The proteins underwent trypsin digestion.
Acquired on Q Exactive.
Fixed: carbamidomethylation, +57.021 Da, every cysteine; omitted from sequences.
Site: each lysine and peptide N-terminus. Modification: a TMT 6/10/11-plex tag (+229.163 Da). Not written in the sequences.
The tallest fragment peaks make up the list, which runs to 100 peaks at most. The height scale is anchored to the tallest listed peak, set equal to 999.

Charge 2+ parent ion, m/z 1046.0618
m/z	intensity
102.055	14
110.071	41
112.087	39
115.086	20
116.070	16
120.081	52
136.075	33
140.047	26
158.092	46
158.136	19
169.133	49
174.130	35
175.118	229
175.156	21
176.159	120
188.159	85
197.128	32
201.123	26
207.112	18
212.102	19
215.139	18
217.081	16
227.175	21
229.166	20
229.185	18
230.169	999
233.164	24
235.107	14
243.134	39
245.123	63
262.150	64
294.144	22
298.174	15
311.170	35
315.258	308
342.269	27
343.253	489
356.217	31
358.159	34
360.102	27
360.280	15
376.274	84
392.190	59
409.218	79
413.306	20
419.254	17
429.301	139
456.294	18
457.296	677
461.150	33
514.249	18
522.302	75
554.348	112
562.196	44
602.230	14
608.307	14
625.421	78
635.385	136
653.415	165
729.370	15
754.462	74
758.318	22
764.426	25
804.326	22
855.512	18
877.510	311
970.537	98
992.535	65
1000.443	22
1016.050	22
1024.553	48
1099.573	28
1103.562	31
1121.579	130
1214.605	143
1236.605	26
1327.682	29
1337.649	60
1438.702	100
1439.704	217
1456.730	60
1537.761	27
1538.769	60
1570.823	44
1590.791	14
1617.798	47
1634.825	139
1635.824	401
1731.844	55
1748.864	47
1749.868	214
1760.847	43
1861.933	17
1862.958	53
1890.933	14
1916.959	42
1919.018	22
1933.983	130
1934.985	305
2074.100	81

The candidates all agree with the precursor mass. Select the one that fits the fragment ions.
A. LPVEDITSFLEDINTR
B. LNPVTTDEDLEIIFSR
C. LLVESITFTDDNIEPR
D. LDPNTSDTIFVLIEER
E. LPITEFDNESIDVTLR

The answer is B.

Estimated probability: 99%
Explained peaks:
mz,ion
102.06,imm E
112.09,imm R-NH3
120.08,imm F
158.09,y1-NH3
169.13,int(PV-CO)
175.12,y1
197.13,int(PV)
201.12,int(VT)
207.11,int(FS-CO)
212.10,int(NP)
215.14,int(LE-CO)
217.08,int(TD)
227.18,int(II)
230.17,whole tag
235.11,int(FS)
243.13,int(LE)
245.12,y2-NH3
262.15,y2
298.17,int(PVT)
311.17,int(NPV)
315.26,a1
343.25,b1
356.22,int(LEI)
358.16,int(EDL)
360.10,int(DED)
392.19,y3-NH3
409.22,y3
429.30,a2
457.30,b2
461.15,int(TDED)
514.25,int(PVTTD)
522.30,y4
554.35,b3
625.42,a4
635.39,y5
653.42,b4
754.46,b5
764.43,y6
855.51,b6
877.51,y7
970.54,b7
992.54,y8
1099.57,b8
1103.56,y9-H2O
1121.58,y9
1214.61,b9
1236.61,y10
1327.68,b10
1337.65,y11
1438.70,y12
1439.70,b11-NH3
1456.73,b11
1537.76,y13
1617.80,y14-NH3
1634.83,y14
1731.84,y15-NH3
1748.86,y15